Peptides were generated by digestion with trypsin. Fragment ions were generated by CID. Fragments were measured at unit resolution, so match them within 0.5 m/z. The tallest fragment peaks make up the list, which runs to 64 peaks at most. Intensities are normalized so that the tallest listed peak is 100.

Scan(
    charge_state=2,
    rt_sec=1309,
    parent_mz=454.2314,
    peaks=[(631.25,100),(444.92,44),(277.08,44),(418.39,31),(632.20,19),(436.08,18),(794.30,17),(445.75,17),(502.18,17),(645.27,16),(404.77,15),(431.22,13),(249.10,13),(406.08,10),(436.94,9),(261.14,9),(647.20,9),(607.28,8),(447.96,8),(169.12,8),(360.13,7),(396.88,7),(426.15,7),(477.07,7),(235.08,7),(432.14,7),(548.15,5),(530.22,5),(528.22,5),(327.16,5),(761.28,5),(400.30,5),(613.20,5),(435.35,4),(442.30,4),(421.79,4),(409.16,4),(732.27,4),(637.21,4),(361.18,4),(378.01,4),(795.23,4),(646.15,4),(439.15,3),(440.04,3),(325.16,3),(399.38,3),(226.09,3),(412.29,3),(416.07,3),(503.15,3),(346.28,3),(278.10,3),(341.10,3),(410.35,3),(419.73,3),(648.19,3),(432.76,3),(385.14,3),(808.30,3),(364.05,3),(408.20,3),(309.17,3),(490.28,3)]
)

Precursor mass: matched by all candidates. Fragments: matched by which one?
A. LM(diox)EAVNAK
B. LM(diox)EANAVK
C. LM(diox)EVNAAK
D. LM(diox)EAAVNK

Answer: D (LM(diox)EAAVNK).

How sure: 90%
Marked peaks:
| m/z | ion |
|---|---|
| 261.14 | y2+ |
| 360.13 | y3+ |
| 431.22 | y4+ |
| 502.18 | y5+ |
| 631.25 | y6+ |
| 794.30 | y7+ |
| 277.08 | b2+ |
| 406.08 | b3+ |
| 477.07 | b4+ |
| 548.15 | b5+ |
| 647.20 | b6+ |
| 761.28 | b7+ |
| 530.22 | b5-H2O+ |
| 249.10 | a2+ |
| 378.01 | a3+ |
| 444.92 | precursor-H2O++ |
| 503.15 | y5+ isotope |
| 632.20 | y6+ isotope |
| 648.19 | b6+ isotope |
| 795.23 | y7+ isotope |